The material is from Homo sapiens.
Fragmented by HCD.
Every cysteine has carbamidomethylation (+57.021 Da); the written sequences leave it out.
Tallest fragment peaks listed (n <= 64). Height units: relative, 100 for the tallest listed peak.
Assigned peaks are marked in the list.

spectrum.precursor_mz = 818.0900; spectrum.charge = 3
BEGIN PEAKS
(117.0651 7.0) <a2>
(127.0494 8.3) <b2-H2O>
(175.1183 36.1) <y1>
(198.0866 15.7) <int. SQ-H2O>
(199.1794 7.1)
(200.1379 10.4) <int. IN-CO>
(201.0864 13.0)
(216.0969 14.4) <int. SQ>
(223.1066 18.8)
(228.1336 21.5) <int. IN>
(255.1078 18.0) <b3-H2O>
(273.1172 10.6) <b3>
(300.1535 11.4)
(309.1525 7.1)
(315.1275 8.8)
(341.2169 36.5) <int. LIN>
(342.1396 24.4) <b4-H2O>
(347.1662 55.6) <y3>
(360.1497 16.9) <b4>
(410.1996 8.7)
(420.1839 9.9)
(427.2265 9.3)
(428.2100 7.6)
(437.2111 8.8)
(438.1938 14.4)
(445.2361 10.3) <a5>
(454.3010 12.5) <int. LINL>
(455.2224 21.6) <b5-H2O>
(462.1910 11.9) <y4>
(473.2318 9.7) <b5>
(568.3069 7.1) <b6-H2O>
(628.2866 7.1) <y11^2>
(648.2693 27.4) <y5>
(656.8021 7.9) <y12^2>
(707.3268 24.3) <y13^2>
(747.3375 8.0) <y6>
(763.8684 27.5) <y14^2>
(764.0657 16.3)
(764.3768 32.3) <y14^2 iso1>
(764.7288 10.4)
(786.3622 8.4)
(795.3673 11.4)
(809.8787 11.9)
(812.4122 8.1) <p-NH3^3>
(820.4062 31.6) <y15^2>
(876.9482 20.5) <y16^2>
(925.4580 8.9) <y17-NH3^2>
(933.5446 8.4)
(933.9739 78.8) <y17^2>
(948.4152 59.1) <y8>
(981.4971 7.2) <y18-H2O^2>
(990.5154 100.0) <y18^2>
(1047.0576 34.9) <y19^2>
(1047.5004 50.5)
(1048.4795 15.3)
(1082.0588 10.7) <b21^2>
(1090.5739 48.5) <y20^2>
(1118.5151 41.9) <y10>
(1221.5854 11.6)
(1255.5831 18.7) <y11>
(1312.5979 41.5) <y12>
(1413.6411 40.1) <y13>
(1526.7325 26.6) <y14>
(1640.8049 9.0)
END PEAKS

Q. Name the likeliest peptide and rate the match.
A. GSQSLINLLLTGHAVSNVWDGDR
Probability correct: 99%

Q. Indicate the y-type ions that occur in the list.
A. y1, y3, y4, y5, y6, y8, y10, y11, y12, y13, y14, y15, y16, y17, y18, y19 and y20.